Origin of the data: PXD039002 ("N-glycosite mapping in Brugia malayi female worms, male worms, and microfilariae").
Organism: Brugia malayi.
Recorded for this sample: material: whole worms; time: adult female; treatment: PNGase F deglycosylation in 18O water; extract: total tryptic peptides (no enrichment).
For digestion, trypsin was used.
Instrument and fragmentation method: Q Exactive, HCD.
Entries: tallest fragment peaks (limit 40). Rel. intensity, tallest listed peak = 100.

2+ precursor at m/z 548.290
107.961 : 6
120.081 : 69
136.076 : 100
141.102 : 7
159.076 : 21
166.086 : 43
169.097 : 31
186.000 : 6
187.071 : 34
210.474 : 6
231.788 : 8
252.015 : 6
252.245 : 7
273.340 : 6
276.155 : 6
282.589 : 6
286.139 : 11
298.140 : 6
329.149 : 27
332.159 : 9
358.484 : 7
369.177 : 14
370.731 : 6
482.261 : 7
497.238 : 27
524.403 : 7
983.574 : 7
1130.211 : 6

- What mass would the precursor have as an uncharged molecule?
  1094.565 Da, which is the difference m/z − 1.00728 multiplied by 2.

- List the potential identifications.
  DAVITVPAYF - 0.99

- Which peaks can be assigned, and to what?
  120.08 imm. F, 136.08 imm. Y, 141.10 internal-PA-CO, 159.08 a2, 166.09 y1, 169.10 internal-PA, 187.07 b2, 286.14 b3, 329.15 y2, 332.16 internal-PAY, 482.26 b5-H2O, 497.24 y4

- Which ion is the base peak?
  m/z 136.076 = imm. Y; the immonium ion of tyrosine.

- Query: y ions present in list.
  y1, y2 and y4.